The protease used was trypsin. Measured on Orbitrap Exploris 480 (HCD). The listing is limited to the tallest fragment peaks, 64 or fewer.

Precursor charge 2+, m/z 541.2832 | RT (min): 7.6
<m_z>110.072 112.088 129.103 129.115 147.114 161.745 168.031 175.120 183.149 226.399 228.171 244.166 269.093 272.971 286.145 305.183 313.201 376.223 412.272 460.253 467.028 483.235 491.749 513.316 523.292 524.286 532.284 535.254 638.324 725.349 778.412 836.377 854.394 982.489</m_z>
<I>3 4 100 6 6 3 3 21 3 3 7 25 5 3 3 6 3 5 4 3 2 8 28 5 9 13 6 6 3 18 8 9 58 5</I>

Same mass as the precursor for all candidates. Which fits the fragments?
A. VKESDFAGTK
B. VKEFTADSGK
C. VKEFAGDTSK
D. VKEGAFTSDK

Candidate A: VKESDFAGTK. Matches among the b and y ions: 10 for A, 6 for B, 6 for C and 6 for D.

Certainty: very strong
Annotation: 147.11 y1 | 305.18 y3 | 376.22 y4 | 523.29 y5 | 638.32 y6 | 725.35 y7 | 854.39 y8 | 982.49 y9 | 491.75 y9 2+ | 228.17 b2 | 129.10 y1-H2O | 836.38 y8-H2O | 483.24 y9-NH3 2+ | 532.28 p-H2O 2+